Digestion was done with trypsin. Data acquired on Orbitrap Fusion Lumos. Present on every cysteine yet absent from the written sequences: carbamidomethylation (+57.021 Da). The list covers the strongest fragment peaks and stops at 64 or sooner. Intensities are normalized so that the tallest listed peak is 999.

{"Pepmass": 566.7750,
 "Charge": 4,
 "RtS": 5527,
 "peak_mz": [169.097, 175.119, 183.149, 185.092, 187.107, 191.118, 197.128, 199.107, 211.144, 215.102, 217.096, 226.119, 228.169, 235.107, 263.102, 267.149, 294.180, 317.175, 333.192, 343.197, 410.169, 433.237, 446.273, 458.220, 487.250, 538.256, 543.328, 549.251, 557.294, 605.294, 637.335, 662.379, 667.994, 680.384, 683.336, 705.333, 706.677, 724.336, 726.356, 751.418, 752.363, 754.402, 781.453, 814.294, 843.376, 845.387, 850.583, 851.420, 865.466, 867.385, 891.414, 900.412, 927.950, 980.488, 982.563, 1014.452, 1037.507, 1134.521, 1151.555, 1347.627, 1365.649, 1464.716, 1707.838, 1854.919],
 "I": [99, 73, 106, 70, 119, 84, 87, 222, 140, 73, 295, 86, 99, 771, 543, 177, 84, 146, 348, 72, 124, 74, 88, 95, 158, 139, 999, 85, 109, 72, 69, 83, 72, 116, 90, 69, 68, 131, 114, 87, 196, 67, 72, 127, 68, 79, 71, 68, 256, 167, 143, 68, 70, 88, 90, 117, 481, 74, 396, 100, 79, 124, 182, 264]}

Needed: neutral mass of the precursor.
Applying (m/z − 1.00728) × 4 yields 2263.071 Da.

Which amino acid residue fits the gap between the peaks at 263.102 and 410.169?
Delta = 147.067; match: phenylalanine (F) (residue mass 147.068).

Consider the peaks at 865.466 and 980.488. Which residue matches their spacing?
Gap of 115.022 observed, consistent with residue mass 115.027 for aspartate (D).

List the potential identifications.
FDFFDKVDVNGDNAHPLWK, 99%

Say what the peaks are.
y2 +WK (333.192), y3 +L (446.273), y4 +P (543.328), y5 +H (680.384), y6 +A (751.418), y7 +N (865.466), y7^2 (433.237), y8 +D (980.488), y9 +G (1037.507), y10 +N (1151.555), y12 +DV (1365.649), y12^2 (683.336), y13 +V (1464.716), y15 +DK (1707.838), y16 +F (1854.919), y16^2 (927.950), y17^3 +F (667.994), b2 +FD (263.102), b3 +F (410.169), b8 (1014.452), y10-17 (1134.521), y12-18 (1347.627), a2 (235.107), int. PL-28 (183.149), int. VD-28 (187.107), int. PL (211.144), int. VD (215.102), int. KV (228.169), int. DKV (343.197), int. DKVD (458.220)